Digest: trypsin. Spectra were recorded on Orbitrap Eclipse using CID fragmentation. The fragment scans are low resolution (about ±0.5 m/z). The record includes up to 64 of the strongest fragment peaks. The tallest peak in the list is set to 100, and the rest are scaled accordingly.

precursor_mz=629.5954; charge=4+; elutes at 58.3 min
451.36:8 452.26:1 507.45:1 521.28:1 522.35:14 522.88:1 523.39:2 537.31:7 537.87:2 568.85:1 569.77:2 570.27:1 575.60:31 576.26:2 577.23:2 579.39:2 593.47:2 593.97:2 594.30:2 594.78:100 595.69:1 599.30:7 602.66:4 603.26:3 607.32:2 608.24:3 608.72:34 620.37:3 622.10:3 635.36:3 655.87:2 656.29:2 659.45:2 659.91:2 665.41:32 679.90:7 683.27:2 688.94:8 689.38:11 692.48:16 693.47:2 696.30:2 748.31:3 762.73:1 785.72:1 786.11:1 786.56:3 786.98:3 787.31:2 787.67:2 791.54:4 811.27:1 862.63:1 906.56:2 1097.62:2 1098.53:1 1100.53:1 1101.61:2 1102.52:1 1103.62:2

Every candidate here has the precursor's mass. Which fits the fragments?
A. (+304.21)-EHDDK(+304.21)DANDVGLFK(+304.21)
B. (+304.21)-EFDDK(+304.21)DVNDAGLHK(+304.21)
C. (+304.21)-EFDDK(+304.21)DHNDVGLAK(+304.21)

Option C. The counts of b and y ions that match are 3 for A, 10 for B and 20 for C.

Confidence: very strong
Fragment matches: 451.36 y1+, 522.35 y2+, 635.36 y3+, 692.48 y4+, 791.54 y5+, 579.39 y8++, 696.30 b3+, 679.90 b6++, 748.31 b7++, 575.60 b9+++, 608.72 b10+++, 665.41 b12+++, 688.94 y13-H2O+++ or b13+++, 452.26 y1+ 13C, 693.47 y4+ 13C